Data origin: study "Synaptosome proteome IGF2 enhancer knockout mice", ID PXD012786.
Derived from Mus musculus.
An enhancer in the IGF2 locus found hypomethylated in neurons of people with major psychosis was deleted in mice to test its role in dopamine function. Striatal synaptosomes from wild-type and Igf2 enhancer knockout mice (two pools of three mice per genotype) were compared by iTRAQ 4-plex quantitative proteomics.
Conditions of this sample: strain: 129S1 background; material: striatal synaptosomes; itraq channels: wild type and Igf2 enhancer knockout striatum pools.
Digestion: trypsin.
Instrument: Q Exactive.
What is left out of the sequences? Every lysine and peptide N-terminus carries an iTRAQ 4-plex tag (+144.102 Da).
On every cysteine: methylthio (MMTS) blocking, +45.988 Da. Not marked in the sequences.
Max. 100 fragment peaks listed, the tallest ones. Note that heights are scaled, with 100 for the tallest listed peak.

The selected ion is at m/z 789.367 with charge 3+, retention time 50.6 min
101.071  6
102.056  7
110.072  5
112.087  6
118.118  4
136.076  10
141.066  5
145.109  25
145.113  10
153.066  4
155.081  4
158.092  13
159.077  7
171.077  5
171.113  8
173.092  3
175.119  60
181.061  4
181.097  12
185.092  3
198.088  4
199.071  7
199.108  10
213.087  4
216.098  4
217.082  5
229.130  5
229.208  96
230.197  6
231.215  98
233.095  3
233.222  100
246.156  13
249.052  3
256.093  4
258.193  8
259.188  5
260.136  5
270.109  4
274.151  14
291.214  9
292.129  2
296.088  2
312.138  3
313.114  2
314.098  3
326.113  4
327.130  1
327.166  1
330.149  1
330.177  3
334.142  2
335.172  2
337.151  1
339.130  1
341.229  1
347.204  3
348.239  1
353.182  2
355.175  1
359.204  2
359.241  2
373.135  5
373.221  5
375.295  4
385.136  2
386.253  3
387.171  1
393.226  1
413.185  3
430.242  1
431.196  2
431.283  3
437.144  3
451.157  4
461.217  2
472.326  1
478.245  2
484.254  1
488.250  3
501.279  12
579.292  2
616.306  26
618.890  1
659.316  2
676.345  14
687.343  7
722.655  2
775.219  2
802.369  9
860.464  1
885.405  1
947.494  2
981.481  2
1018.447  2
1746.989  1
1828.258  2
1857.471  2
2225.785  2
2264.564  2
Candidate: LQDDADTDNTGESALPTMTAR - near certain
PTMs: only the fixed ones
Theoretical neutral mass: 2365.0825 Da
Bonds covered: 15 of 20
Source protein: A-type voltage-gated potassium channel KCND2 (Kcnd2, Q9Z0V2)
Location: 148-168
Precursor neutral mass: 2365.079 Da
Order not shown by the fragments: T7-D8, N9-E12, A14-L15
Explained peaks:
y1 175.12
b4 616.31
intact tag 145.11
y6 676.35
y2 246.16
y1-NH3 158.09
b3 501.28
b6 802.37
b1 258.19
b5 687.34
imm E 102.06
a1 230.20
imm Q 101.07
imm R-NH3 112.09
y2-NH3 229.13
b2 386.25
int(PTM-H2O) 312.14
y3-NH3 330.18
y3 347.20
y5 579.29
y9 947.49
y6-NH3 659.32
y4 478.25
b8 1018.45
y4-NH3 461.22
int(PTMT) 431.20
int(TMT) 334.14
int(PTM) 330.15
b7-H2O 885.41
y8 860.46
b3-NH3 484.25